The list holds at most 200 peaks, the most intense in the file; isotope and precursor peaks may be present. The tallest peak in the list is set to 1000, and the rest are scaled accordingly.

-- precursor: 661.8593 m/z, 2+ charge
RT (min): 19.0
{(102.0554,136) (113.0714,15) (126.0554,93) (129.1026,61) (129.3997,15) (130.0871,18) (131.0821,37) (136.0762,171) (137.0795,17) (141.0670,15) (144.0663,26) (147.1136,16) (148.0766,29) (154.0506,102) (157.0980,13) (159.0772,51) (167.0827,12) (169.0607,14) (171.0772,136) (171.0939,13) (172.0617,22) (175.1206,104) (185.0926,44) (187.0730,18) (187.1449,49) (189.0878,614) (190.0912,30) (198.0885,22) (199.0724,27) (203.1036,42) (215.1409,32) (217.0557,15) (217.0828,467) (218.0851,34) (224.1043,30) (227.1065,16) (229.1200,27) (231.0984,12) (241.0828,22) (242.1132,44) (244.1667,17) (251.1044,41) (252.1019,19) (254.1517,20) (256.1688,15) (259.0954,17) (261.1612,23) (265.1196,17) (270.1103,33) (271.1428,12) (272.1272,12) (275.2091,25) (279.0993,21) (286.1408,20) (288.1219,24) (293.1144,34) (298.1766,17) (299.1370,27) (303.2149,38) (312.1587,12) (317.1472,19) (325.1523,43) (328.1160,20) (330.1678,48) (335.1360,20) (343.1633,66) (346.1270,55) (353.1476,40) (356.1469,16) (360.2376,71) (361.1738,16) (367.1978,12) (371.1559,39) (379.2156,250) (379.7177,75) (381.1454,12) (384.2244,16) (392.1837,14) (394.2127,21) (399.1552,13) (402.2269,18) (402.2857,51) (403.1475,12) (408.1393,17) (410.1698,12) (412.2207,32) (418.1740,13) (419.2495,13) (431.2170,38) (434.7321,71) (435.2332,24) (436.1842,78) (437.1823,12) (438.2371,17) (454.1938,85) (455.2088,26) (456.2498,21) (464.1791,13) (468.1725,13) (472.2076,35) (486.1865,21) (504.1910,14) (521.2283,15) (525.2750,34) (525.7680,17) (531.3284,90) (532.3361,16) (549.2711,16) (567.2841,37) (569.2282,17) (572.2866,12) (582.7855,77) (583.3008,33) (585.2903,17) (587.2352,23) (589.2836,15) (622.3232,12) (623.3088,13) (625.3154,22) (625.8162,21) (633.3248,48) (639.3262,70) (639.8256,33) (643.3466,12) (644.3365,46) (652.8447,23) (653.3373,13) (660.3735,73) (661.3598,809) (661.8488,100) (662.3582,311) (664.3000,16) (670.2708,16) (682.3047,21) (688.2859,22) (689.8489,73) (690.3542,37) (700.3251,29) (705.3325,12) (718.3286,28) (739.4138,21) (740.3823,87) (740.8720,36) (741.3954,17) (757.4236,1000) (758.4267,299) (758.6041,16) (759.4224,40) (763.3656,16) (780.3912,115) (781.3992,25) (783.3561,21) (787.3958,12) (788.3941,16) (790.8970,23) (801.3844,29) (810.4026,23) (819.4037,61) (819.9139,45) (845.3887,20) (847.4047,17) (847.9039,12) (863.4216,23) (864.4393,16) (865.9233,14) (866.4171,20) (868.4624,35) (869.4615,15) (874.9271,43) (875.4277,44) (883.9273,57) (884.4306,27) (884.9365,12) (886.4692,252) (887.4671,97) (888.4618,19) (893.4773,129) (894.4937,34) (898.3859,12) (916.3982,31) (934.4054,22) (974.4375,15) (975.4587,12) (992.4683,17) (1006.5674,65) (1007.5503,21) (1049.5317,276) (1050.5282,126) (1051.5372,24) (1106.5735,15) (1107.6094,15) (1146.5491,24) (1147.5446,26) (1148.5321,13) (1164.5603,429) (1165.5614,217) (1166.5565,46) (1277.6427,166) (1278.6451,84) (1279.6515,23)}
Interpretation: GTGTLLFNEDKK - strong, 90%
PTMs: none
Theoretical neutral mass: 1321.6878 Da
Precursor mass error: +12.3 ppm
Intensity explained: 8%
Bond coverage: 8 of 11
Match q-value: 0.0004
Source protein: Uncharacterized protein (MMP0048, Q6M169)
Location: 43-54
Observed mass: 1321.704 Da
Order taken from the database: G1-T2, N8-D10
Peak labels: 102.06 = immonium E | 129.10 = y1-H2O | 130.09 = y1-NH3 | 131.08 = a2 | 141.07 = b2-H2O | 147.11 = y1 | 159.08 = b2 | 198.09 = b3-H2O | 275.21 = y2 | 299.14 = b4-H2O | 317.15 = b4 | 412.22 = b5-H2O | 438.24 = y7-H2O 2+ | 633.32 = y5 | 652.84 = precursor-H2O 2+ | 653.34 = precursor-NH3 2+ | 763.37 = y6-NH3 | 780.39 = y6 | 781.40 = y6 isotope | 787.40 = b8-NH3 | 893.48 = y7 | 1006.57 = y8 | 1107.61 = y9
Looks chimeric with: SEEGTTTLDYEPEEVKR (3+), giving 175.12 = y1 | 217.08 = b2 | 303.21 = y2 | 346.13 = b3 | 402.29 = y3 | 403.15 = b4 | 531.33 = y4 | 660.37 = y5 | 757.42 = y6 | 886.47 = y7 | 934.41 = b9 | 1049.53 = y8 | 1164.56 = y9 | 1277.64 = y10

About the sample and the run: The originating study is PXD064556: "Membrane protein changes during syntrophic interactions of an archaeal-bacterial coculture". The study's record names Nitratidesulfovibrio vulgaris str. Hildenborough and Methanococcus maripaludis S2. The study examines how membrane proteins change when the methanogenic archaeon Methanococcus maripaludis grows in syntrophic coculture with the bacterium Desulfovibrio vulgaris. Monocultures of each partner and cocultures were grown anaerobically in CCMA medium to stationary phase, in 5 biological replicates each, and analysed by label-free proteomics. Cleaved with trypsin. The mass spectrometer used was Orbitrap Exploris 480, with HCD as the fragmentation method.